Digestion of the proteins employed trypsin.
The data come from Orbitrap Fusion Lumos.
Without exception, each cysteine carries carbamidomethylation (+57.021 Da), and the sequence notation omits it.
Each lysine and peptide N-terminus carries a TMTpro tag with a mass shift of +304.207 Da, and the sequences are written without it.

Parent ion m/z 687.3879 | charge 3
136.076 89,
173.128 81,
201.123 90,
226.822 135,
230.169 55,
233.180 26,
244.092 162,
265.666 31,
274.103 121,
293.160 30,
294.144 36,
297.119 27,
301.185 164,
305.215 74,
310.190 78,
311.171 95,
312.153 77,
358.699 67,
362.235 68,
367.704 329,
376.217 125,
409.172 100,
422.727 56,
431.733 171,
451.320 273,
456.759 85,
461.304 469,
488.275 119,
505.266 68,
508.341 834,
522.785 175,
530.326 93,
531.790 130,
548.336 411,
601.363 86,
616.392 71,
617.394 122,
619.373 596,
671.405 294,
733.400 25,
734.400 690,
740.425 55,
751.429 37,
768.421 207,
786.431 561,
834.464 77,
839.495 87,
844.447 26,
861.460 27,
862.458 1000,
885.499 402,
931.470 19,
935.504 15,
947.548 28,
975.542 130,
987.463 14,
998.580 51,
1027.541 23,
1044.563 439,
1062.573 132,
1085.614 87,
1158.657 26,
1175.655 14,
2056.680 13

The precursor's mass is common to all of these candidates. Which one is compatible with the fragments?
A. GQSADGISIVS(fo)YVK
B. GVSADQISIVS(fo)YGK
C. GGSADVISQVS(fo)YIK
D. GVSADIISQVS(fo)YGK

B fits best.

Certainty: 90%
Assignments:
136.08 → Y immonium
173.13 → internal-IS-CO
201.12 → internal-IS
244.09 → internal-DQ
274.10 → internal-SAD
305.22 → cleaved tag
362.24 → b1
451.32 → y1
461.30 → b2
508.34 → y2
530.33 → b3-H2O
548.34 → b3
601.36 → b4-H2O
619.37 → b4
671.41 → y3
734.40 → b5
768.42 → y4-H2O
786.43 → y4
834.46 → a6
844.45 → b6-H2O
862.46 → b6
885.50 → y5
947.55 → a7
975.54 → b7
998.58 → y6
1044.56 → b8-H2O
1062.57 → b8
1085.61 → y7
1175.66 → b9